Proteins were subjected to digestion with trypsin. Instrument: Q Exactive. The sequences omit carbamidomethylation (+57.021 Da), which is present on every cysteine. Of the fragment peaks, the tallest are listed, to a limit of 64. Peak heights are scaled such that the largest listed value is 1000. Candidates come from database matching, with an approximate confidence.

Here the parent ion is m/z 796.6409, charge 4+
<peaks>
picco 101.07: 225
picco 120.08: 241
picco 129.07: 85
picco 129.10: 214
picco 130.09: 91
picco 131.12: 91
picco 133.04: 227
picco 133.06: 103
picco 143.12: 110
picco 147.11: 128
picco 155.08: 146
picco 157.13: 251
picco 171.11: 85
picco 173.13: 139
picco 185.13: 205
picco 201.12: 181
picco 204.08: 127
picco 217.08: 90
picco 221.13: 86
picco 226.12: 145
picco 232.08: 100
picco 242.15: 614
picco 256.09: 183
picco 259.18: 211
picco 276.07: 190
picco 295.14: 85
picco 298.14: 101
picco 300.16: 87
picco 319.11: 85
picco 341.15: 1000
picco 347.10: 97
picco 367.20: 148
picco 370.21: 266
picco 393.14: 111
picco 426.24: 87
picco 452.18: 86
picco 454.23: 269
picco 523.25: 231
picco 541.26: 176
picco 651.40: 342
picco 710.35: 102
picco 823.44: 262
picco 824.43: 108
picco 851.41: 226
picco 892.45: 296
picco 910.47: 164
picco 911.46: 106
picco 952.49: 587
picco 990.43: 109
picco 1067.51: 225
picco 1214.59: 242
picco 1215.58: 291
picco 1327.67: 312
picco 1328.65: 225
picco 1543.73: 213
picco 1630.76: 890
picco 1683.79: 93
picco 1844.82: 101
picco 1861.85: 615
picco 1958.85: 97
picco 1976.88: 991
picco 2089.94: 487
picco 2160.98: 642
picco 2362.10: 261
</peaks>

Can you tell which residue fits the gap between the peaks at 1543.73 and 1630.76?
The residue matching the gap of 87.03 is serine (S), residue mass 87.03.

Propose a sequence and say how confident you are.
AGLQPGADISIALDCASSELFDEGDRKGYK
Confidence in the match: confident, 99%

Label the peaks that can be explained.
101.07 is a2; 120.08 is Imm-F; 129.07 is b2; 129.10 is y1-H2O; 130.09 is y1-NH3; 133.04 is Imm-C(cam); 143.12 is internal-GL-CO; 147.11 is y1; 155.08 is internal-PG; 157.13 is internal-IA-CO; 171.11 is internal-GL; 173.13 is internal-IS-CO; 185.13 is internal-IA; 201.12 is internal-IS; 204.08 is internal-CA-CO; 217.08 is internal-SE; 226.12 is internal-QP; 232.08 is internal-CA; 242.15 is b3; 276.07 is internal-DC; 300.16 is internal-ADI; 319.11 is internal-CAS; 341.15 is internal-PGAD; 347.10 is internal-DCA; 367.20 is y3; 370.21 is b4; 454.23 is internal-PGADI; 541.26 is internal-PGADIS; 651.40 is y5; 710.35 is b8; 823.44 is b9; 851.41 is y15++; 892.45 is b10-H2O; 910.47 is b10; 952.49 is y8; 1067.51 is y9; 1214.59 is y10; 1327.67 is y11; 1543.73 is y13; 1630.76 is y14; 1683.79 is y15-H2O; 1844.82 is y16-NH3; 1861.85 is y16; 1958.85 is y17-H2O; 1976.88 is y17; 2089.94 is y18; 2160.98 is y19

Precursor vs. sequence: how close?
The m/z should be 796.6370 in theory, so the error is +4.9 ppm.

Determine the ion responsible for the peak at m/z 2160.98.
That's y19 at m/z 2160.98, in other words the last 19 residues (ALDCASSELFDEGDRKGYK), charge 1+.